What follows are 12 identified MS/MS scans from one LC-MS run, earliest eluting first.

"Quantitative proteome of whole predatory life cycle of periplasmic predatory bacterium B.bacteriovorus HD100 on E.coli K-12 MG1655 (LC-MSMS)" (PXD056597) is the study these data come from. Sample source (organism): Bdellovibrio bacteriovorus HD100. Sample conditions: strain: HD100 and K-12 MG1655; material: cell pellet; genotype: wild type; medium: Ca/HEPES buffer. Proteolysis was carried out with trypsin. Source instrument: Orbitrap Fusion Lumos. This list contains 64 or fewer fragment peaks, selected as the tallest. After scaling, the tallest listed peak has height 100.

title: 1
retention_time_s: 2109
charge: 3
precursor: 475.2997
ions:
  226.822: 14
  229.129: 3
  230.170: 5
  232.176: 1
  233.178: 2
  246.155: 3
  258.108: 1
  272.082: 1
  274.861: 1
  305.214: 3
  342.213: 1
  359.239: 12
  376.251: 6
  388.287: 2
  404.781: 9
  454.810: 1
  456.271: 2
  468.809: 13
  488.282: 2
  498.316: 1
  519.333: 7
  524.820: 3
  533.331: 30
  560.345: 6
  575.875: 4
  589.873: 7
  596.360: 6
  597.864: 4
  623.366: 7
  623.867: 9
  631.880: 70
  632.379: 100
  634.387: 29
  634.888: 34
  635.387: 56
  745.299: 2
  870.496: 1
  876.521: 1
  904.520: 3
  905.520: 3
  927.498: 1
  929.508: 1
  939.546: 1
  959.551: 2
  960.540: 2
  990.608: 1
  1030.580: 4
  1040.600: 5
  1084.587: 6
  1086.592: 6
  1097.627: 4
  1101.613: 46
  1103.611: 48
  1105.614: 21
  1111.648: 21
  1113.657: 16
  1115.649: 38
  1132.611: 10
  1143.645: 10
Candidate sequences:
* [TMTpro]-AK[TMTpro]QEIAR, probability 0.85
* another sequence or form, probability 0.15
Annotated peaks:
| m/z | ion |
|---|---|
| 533.331 | b4^2+ |
| 468.809 | b3^2+ |
| 359.239 | y3 |
| 404.781 | b2^2+ |
| 589.873 | b5^2+ |
| 376.251 | b1 |
| 246.155 | y2 |
| 305.214 | tag ion |
| 229.129 | y2-NH3 |
| 524.820 | y6^2+ |
| 488.282 | y4 |
| 342.213 | y3-NH3 |

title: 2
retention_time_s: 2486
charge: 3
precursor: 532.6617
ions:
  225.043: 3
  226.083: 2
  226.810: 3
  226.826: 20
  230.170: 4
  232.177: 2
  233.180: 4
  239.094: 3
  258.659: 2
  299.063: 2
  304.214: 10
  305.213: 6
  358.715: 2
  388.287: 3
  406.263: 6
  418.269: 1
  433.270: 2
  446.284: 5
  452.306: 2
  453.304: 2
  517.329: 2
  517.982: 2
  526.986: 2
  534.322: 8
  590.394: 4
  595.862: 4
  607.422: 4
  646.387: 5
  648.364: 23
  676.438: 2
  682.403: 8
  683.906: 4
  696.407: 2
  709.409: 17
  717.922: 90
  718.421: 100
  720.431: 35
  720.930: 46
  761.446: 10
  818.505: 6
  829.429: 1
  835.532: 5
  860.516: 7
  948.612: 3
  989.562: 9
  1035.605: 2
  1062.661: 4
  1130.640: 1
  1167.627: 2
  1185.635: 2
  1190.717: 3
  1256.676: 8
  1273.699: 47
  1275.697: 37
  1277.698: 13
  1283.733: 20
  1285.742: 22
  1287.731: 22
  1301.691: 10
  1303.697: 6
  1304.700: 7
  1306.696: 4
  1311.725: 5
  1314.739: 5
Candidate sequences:
* [TMTpro]-TQNIVEK[TMTpro]R, probability 0.99
Annotated peaks:
| m/z | ion |
|---|---|
| 648.364 | b3 |
| 304.214 | y2^2+ |
| 761.446 | b4 |
| 989.562 | b6 |
| 534.322 | b2 |
| 860.516 | b5 |
| 818.505 | y4-NH3 |
| 406.263 | b1 |
| 305.213 | tag ion |
| 835.532 | y4 |
| 607.422 | y2 |
| 1062.661 | y6 |
| 595.862 | y7^2+ |
| 590.394 | y2-NH3 |
| 948.612 | y5 |
| 1190.717 | y7 |
| 526.986 | precursor-NH3^3+ |
| 418.269 | y4^2+ |

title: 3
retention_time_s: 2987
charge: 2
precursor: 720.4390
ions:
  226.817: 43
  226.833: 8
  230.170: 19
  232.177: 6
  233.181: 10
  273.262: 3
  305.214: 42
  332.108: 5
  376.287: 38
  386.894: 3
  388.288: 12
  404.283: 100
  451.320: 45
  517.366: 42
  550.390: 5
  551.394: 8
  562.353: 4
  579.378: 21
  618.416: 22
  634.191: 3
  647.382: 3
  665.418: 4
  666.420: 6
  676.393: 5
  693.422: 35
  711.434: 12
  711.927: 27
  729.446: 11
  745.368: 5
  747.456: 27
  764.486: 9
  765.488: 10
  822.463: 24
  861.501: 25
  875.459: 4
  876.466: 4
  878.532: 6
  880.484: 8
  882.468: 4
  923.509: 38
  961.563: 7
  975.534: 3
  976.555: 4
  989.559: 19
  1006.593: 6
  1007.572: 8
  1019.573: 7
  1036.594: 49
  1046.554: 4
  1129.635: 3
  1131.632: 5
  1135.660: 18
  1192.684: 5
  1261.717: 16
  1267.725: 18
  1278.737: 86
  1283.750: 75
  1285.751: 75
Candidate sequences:
* [TMTpro]-VLTENQK[TMTpro], probability 0.99
Annotated peaks:
| m/z | ion |
|---|---|
| 404.283 | b1 |
| 1036.594 | y6 |
| 451.320 | y1 |
| 517.366 | b2 |
| 305.214 | tag ion |
| 376.287 | a1 |
| 923.509 | y5 |
| 693.422 | y3 |
| 747.456 | b4 |
| 711.927 | precursor-NH3^2+ |
| 861.501 | b5 |
| 822.463 | y4 |
| 618.416 | b3 |
| 579.378 | y2 |
| 989.559 | b6 |
| 711.434 | precursor-H2O^2+ |
| 729.446 | b4-H2O |
| 1019.573 | y6-NH3 |
| 961.563 | a6 |
| 676.393 | y3-NH3 |
| 562.353 | y2-NH3 |

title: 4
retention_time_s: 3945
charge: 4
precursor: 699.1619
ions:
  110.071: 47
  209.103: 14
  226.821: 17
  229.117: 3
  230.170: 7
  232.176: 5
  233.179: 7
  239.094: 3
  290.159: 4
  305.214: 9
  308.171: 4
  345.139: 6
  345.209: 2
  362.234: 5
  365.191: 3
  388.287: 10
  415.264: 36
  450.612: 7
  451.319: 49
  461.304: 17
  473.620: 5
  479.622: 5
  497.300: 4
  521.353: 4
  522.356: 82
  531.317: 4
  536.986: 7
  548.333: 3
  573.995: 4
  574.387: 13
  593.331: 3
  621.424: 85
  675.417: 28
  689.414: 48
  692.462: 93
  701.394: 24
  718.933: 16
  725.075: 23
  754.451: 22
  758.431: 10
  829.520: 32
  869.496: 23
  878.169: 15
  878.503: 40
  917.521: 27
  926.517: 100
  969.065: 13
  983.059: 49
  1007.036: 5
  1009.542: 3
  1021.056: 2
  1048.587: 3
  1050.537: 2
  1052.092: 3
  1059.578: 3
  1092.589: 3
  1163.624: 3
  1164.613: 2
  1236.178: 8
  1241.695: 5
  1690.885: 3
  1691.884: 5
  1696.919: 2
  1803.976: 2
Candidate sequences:
* [TMTpro]-GVIDIDK[TMTpro]SATENIHAVAK[TMTpro], probability 0.99
Annotated peaks:
| m/z | ion |
|---|---|
| 926.517 | b12^2+ |
| 692.462 | y4 |
| 621.424 | y3 |
| 522.356 | y2 |
| 983.059 | b13^2+ |
| 451.319 | y1 |
| 689.414 | b4 |
| 110.071 | imm H |
| 415.264 | y5^2+ |
| 829.520 | y5 |
| 675.417 | b7^2+ |
| 917.521 | b6 |
| 701.394 | b14^3+ |
| 725.075 | b15^3+ |
| 869.496 | b11^2+ |
| 754.451 | b9^2+ |
| 461.304 | b2 |
| 718.933 | b8^2+ |
| 209.103 | internal-HA |
| 574.387 | b3 |
| 305.214 | tag ion |
| 345.139 | internal-TEN |
| 362.234 | b1 |
| 308.171 | internal-HAV |
| 548.333 | internal-DK[TMTpro] |
| 365.191 | internal-NIH |
| 229.117 | internal-ID |

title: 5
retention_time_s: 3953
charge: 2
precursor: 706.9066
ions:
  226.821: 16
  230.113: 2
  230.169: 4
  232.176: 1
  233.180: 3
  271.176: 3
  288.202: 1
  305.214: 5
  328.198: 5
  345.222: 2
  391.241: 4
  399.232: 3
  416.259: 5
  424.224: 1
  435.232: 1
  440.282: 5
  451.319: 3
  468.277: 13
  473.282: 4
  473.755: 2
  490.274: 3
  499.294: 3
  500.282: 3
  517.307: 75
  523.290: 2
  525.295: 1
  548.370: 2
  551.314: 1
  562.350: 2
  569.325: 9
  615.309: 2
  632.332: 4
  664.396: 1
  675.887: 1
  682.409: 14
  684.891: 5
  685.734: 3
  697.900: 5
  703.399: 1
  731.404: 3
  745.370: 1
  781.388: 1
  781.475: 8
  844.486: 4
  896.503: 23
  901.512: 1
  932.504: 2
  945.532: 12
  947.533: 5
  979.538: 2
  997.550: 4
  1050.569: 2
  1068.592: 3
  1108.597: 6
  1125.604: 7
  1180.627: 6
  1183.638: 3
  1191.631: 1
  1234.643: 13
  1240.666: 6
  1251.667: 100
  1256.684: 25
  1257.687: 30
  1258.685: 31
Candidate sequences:
* [TMTpro]-YTLVDTAGLR, probability 0.99
Annotated peaks:
| m/z | ion |
|---|---|
| 517.307 | y5 |
| 896.503 | b5 |
| 682.409 | b3 |
| 468.277 | b1 |
| 945.532 | y9 |
| 569.325 | b2 |
| 781.475 | b4 |
| 1125.604 | b8 |
| 697.900 | precursor-H2O^2+ |
| 328.198 | y3-NH3 |
| 440.282 | a1 |
| 305.214 | tag ion |
| 416.259 | y4 |
| 997.550 | b6 |
| 844.486 | y8 |
| 632.332 | y6 |
| 731.404 | y7 |
| 1068.592 | b7 |
| 399.232 | y4-NH3 |
| 499.294 | y5-H2O |
| 271.176 | y2-NH3 |
| 500.282 | y5-NH3 |
| 979.538 | b6-H2O |
| 345.222 | y3 |
| 230.113 | internal-TAG |
| 615.309 | y6-NH3 |
| 1050.569 | b7-H2O |
| 288.202 | y2 |
| 551.314 | b2-H2O |
| 664.396 | b3-H2O |

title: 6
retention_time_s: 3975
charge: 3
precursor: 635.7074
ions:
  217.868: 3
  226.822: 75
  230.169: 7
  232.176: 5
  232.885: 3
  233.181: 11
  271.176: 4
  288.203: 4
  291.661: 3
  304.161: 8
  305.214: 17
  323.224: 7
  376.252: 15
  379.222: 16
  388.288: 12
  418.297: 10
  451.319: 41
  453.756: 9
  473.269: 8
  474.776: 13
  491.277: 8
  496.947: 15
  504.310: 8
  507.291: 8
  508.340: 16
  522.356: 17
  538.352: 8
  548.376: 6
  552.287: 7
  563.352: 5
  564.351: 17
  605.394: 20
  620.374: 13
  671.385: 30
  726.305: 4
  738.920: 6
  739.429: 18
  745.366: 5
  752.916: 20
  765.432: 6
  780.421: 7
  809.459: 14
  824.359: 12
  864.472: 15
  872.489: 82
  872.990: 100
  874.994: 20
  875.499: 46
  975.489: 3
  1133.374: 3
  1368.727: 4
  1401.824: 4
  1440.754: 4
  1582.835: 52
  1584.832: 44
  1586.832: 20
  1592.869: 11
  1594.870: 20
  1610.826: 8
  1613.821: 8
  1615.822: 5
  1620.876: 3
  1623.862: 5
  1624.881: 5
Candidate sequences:
* [TMTpro]-AQFEK[TMTpro]EYLLR, probability 0.90
Annotated peaks:
| m/z | ion |
|---|---|
| 671.385 | b6^2+ |
| 752.916 | b7^2+ |
| 305.214 | tag ion |
| 564.351 | y4 |
| 376.252 | b1 |
| 809.459 | b8^2+ |
| 504.310 | b2 |
| 780.421 | b4 |
| 765.432 | y9^2+ |
| 563.352 | y6^2+ |
| 271.176 | y2-NH3 |
| 288.203 | y2 |

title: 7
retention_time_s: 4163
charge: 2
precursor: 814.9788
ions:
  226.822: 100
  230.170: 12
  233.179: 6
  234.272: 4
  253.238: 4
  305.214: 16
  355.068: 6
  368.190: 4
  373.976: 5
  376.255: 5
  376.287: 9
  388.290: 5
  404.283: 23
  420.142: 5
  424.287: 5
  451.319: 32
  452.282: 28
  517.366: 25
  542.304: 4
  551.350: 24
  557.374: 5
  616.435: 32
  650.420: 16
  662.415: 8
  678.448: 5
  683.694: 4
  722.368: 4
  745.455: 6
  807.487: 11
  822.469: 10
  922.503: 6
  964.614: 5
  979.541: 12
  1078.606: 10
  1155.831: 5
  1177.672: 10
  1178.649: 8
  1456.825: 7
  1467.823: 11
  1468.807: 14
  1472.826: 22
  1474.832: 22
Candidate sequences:
* [TMTpro]-FVVGDENLK[TMTpro], probability 0.99
Annotated peaks:
| m/z | ion |
|---|---|
| 451.319 | y1 |
| 452.282 | b1 |
| 551.350 | b2 |
| 305.214 | tag ion |
| 650.420 | b3 |
| 979.541 | y6 |
| 807.487 | y4 |
| 822.469 | b5 |
| 1078.606 | y7 |
| 1177.672 | y8 |
| 1178.649 | b8 |
| 424.287 | a1 |
| 678.448 | y3 |

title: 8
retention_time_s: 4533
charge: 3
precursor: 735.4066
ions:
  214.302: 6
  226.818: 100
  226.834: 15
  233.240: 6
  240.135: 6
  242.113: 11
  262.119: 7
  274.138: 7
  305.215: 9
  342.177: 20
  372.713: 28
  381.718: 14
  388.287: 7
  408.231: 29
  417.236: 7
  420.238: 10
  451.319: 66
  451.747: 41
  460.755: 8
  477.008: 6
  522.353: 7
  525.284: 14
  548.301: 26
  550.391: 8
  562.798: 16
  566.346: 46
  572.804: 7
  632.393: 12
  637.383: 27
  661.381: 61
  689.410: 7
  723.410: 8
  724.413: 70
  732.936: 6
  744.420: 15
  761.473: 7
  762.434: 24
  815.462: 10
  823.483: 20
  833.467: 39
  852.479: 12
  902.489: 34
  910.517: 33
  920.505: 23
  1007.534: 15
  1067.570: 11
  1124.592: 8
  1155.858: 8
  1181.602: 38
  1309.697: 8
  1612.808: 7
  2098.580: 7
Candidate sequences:
* [TMTpro]-DGAITASFGGISVSADK[TMTpro], probability 0.99
Annotated peaks:
| m/z | ion |
|---|---|
| 724.413 | y4 |
| 451.319 | y1 |
| 661.381 | b4 |
| 566.346 | y2 |
| 833.467 | b6 |
| 1181.602 | b10 |
| 902.489 | b7-H2O |
| 910.517 | y6 |
| 637.383 | y3 |
| 548.301 | b3 |
| 762.434 | b5 |
| 920.505 | b7 |
| 823.483 | y5 |
| 744.420 | b5-H2O |
| 1067.570 | b8 |
| 420.238 | b1 |
| 815.462 | b6-H2O |
| 305.215 | tag ion |
| 1124.592 | b9 |
| 274.138 | internal-SVS |
| 262.119 | internal-FGG |

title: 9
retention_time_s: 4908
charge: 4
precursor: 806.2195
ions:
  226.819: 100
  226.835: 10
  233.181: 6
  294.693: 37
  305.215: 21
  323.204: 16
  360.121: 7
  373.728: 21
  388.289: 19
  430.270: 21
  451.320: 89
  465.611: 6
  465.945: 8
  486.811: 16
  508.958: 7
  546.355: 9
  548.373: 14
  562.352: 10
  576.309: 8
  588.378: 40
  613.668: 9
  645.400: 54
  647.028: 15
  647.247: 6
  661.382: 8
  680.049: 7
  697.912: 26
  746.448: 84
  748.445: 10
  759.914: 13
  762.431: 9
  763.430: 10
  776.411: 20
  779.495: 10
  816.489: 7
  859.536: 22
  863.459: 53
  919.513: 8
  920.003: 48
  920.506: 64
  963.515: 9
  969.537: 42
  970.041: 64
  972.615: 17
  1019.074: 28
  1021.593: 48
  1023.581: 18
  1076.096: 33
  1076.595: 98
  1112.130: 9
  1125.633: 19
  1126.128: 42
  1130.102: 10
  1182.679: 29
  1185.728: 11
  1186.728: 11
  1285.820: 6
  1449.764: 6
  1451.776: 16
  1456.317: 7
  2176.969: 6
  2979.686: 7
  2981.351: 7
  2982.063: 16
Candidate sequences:
* [TMTpro]-NIEDSVK[TMTpro]ESDLVVGGVLITGHK[TMTpro], probability 0.99
Annotated peaks:
| m/z | ion |
|---|---|
| 451.320 | y1 |
| 746.448 | y4 |
| 920.506 | b11^2+ isotope |
| 970.041 | b12^2+ isotope |
| 645.400 | y3 |
| 920.003 | b11^2+ |
| 969.537 | b12^2+ |
| 1126.128 | b16^2+ isotope |
| 588.378 | y2 |
| 294.693 | y2^2+ |
| 1076.096 | b15^2+ |
| 1019.074 | b13^2+ |
| 697.912 | b7^2+ |
| 859.536 | y5 |
| 373.728 | y4^2+ |
| 430.270 | y5^2+ |
| 305.215 | tag ion |
| 776.411 | b4 |
| 1125.633 | b16^2+ |
| 972.615 | y6 |
| 486.811 | y6^2+ |
| 323.204 | y3^2+ |
| 1186.728 | y9 isotope |
| 1185.728 | y9 |
| 562.352 | internal-K[TMTpro]E |
| 762.431 | b8^2+ |
| 661.382 | b3 |

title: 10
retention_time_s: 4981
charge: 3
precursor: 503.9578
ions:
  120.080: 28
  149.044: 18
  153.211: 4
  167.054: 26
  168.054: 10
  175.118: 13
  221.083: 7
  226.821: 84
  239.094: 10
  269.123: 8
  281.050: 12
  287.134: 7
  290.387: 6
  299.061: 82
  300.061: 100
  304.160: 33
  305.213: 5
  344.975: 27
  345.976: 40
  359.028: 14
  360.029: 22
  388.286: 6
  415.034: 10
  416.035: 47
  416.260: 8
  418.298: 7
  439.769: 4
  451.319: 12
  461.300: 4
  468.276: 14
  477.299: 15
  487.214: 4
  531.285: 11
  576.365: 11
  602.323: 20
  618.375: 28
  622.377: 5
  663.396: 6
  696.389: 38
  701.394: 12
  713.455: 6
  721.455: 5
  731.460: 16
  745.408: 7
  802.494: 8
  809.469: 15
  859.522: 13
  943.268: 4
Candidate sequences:
* [TMTpro]-YIDIVADLQR, probability 0.90
Annotated peaks:
| m/z | ion |
|---|---|
| 696.389 | b3 |
| 602.323 | y5 |
| 809.469 | b4 |
| 468.276 | b1 |
| 175.118 | y1 |
| 701.394 | y6 |
| 531.285 | y4 |
| 416.260 | y3 |
| 305.213 | tag ion |

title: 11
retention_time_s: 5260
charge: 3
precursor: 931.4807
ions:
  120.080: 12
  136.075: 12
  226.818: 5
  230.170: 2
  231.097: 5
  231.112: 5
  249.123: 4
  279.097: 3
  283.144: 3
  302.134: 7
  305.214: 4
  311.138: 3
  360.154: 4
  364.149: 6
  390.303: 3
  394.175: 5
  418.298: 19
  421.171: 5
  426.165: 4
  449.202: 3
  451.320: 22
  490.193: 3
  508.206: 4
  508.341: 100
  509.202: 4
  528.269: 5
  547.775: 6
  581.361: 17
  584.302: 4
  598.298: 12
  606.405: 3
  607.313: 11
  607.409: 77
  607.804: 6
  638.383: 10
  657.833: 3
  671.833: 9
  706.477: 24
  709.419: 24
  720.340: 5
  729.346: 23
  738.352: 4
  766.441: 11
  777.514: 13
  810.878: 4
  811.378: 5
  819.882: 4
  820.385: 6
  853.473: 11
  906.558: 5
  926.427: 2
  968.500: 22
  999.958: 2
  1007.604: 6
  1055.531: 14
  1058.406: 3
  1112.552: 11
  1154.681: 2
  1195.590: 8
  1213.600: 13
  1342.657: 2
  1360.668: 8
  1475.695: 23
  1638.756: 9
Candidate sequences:
* [TMTpro]-LYGAGSDSGTFDYFTEAVVGK[TMTpro], probability 0.99
Annotated peaks:
| m/z | ion |
|---|---|
| 508.341 | y2 |
| 607.409 | y3 |
| 706.477 | y4 |
| 709.419 | b4 |
| 1475.695 | b12 |
| 451.320 | y1 |
| 968.500 | b7 |
| 418.298 | b1 |
| 581.361 | b2 |
| 1055.531 | b8 |
| 777.514 | y5 |
| 1213.600 | b10 |
| 136.075 | imm Y |
| 120.080 | imm F |
| 766.441 | b5 |
| 1112.552 | b9 |
| 853.473 | b6 |
| 638.383 | b3 |
| 1638.756 | b13 |
| 1195.590 | b10-H2O |
| 1360.668 | b11 |
| 302.134 | internal-TEA |
| 1007.604 | y7 |
| 364.149 | internal-TFD |
| 231.112 | internal-TF-H2O |
| 906.558 | y6 |
| 231.097 | internal-TE |
| 421.171 | internal-GTFD |
| 305.214 | tag ion |
| 249.123 | internal-TF |
| 426.165 | internal-FDY |
| 283.144 | internal-YF-CO |
| 449.202 | internal-FTEA |
| 390.303 | a1 |
| 279.097 | internal-DY |
| 311.138 | internal-YF |
| 1342.657 | b11-H2O |
| 1154.681 | y8 |

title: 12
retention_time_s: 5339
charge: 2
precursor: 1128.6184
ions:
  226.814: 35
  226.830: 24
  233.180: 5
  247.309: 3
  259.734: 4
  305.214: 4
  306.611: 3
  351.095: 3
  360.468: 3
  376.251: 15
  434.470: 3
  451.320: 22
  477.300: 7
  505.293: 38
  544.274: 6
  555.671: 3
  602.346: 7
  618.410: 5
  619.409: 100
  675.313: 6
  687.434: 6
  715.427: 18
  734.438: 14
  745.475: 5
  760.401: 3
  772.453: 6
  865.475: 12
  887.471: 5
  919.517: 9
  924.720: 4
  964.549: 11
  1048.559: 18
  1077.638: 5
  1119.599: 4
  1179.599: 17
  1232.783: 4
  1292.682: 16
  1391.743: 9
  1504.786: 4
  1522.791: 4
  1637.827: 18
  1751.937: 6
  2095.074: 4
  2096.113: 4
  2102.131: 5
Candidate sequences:
* [TMTpro]-AEPLGFEMIVMDPAK[TMTpro], probability 0.99
Annotated peaks:
| m/z | ion |
|---|---|
| 619.409 | y3 |
| 505.293 | b2 |
| 451.320 | y1 |
| 1048.559 | b7 |
| 715.427 | b4 |
| 1637.827 | b12 |
| 1179.599 | b8 |
| 1292.682 | b9 |
| 376.251 | b1 |
| 734.438 | y4 |
| 865.475 | y5 |
| 964.549 | y6 |
| 919.517 | b6 |
| 1391.743 | b10 |
| 477.300 | a2 |
| 602.346 | b3 |
| 772.453 | b5 |
| 675.313 | internal-PLGFEM |
| 687.434 | a4 |
| 1751.937 | y13 |
| 544.274 | internal-PLGFE |
| 1077.638 | y7 |
| 305.214 | tag ion |
| 1522.791 | b11 |
| 1119.599 | precursor-H2O^2+ |
| 1504.786 | b11-H2O |